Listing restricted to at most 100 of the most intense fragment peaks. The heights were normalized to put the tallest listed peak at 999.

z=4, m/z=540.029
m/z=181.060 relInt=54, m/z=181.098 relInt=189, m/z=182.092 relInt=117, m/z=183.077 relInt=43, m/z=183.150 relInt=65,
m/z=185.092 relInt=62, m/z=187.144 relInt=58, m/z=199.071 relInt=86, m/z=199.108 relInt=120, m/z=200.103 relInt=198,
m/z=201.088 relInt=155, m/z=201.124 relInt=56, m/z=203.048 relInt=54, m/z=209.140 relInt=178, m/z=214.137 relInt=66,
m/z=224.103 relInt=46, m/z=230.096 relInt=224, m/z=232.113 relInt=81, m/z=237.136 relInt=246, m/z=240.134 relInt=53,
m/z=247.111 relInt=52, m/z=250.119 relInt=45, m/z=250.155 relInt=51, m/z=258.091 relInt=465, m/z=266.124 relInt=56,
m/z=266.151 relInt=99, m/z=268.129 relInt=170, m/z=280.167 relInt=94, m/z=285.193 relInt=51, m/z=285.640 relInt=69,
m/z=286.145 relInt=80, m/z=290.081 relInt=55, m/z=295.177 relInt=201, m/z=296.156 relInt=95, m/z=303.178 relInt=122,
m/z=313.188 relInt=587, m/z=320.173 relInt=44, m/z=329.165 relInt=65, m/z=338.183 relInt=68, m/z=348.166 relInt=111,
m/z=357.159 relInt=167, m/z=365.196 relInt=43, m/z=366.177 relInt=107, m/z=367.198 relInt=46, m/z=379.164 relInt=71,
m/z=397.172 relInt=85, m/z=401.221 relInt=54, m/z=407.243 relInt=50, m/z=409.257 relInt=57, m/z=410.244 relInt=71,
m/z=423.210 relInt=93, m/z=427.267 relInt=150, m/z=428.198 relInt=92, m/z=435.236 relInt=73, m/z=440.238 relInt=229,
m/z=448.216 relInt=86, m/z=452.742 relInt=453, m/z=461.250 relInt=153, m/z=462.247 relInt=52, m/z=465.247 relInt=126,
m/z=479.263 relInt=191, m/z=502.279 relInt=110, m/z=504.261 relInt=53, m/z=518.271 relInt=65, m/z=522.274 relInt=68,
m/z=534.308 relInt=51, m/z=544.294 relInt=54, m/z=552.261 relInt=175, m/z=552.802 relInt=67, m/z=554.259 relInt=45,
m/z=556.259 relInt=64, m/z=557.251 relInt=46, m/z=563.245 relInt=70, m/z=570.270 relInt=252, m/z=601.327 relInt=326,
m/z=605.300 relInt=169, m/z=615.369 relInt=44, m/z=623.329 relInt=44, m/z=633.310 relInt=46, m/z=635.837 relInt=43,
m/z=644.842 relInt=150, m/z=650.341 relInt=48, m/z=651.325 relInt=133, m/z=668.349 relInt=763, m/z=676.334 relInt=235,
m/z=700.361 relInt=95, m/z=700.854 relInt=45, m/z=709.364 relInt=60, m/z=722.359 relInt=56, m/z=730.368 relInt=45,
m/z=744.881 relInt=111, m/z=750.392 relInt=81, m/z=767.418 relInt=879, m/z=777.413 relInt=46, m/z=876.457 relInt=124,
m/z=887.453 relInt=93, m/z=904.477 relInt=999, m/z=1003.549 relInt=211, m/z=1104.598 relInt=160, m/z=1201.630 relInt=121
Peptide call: QALPC[+57.0215]VAESPTVHVEVHQR - 99%
Modified residues: carbamidomethylation on C5
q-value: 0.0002
Neutral mass: 2156.087 Da
Identified fragments:
y2 303.178
y3 440.238
y5 668.349
y6 767.418
y7 904.477
y7^2 452.742
y8 1003.549
y8^2 502.279
y9 1104.598
y9^2 552.802
y10^2 601.327
y10^3 401.221
y11^2 644.842
y12^2 709.364
y13^2 744.881
b2 200.103
b3 313.188
b4 410.244
b5 570.270
y3-17 423.210
y4-17 522.274
y5-18 650.341
y6-17 750.392
y7-17 887.453
y11-18^2 635.837
y12-18^2 700.361
y12-17^2 700.854
b2-18 182.092
b2-17 183.077
b3-18 295.177
b5-18 552.261
b6-18 651.325
a3 285.193
int PT-18 181.098
int SP 185.092
int PT 199.108
int AE 201.088
int TV 201.124
int VH-28 209.140
int PC[+57.0215]-28 230.096
int VH 237.136
int PC[+57.0215] 258.091
int HQ 266.124
int TVH-18 320.173
int TVH 338.183
int HVE-18 348.166
int PC[+57.0215]V 357.159
int VHQ 365.196
int HVE 366.177
int PC[+57.0215]VA 428.198
int PTVH 435.236
int VHVE 465.247
int PTVHV 534.308

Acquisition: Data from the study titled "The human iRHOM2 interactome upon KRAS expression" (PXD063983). Origin (species): Homo sapiens. Recorded for this sample: material: cells (anti-HA immunoprecipitate); genotype: HA-iRhom2 wild type; treatment: KRAS G12V expression; medium: DMEM high glucose with 10% FBS; extract: anti-HA pull-down, on-bead tryptic digest. Proteins were cut into peptides with trypsin. Run on Q Exactive, fragmented with HCD.